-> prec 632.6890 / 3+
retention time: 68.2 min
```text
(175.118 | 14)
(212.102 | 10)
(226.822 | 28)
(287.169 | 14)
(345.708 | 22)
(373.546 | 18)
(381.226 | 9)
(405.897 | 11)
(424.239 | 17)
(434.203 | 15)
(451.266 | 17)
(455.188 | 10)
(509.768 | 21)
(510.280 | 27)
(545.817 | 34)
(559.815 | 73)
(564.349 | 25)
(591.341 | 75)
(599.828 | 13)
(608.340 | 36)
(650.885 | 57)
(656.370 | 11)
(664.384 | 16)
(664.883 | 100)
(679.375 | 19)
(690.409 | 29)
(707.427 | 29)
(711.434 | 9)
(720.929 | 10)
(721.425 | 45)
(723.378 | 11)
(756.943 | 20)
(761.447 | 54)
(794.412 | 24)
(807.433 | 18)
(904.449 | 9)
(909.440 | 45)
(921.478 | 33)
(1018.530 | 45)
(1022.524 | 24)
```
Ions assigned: b3 = 591.341, b5 = 761.447, y8 = 909.440, b4 = 690.409, y7 = 794.412, y9 = 1022.524, y1 = 175.118, y6 = 723.378
ID: (+304.21)-ASQVAILN(+0.98)ANYIASR
Confidence: near certain, 99%
Formula: C77[13C]7H139N21[15N]2O26
Precursor error: +0.8 ppm
Measured neutral mass: 1895.045 Da
Order taken from the database: A1-Q3, N10-S14

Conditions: For digestion, trypsin was used. Acquisition instrument: Orbitrap Fusion Lumos.